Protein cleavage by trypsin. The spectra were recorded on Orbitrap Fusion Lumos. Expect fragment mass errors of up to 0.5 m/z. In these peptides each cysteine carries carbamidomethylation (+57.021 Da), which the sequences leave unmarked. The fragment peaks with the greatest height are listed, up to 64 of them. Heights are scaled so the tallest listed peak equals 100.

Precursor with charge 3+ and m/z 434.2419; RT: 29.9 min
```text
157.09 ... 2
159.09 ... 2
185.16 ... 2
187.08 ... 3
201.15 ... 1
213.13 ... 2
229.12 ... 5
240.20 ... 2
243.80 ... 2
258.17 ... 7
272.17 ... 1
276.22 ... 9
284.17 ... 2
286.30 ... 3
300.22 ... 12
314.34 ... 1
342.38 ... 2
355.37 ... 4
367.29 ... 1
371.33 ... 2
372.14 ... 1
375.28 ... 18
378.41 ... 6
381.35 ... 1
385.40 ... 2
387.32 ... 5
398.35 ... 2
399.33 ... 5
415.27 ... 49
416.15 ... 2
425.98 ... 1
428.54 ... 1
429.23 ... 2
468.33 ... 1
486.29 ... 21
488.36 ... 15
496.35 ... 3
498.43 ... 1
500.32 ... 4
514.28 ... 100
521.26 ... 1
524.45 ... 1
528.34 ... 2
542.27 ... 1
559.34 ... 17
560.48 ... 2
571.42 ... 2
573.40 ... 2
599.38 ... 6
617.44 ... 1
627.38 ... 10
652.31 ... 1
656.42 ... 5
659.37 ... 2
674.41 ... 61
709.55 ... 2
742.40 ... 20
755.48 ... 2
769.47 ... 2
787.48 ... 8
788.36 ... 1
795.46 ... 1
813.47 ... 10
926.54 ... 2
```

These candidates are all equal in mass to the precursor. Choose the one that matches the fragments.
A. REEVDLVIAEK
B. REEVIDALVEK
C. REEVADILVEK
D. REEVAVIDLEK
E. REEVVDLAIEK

Answer: B
The b and y ions that match come to 8 for A, 15 for B, 9 for C, 8 for D and 6 for E.

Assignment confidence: very strong
Explained peaks: y2 at 276.22; b2 at 286.30; y3 at 375.28; a3 at 387.32; b3 at 415.27; b3 iso1 at 416.15; a4 at 486.29; y4 at 488.36; b4-H2O at 496.35; b4 at 514.28; y5 at 559.34; y5 iso1 at 560.48; b5 at 627.38; y6-H2O at 656.42; y6 at 674.41; b6 at 742.40; y7 at 787.48; y7 iso1 at 788.36; b7 at 813.47; b8 at 926.54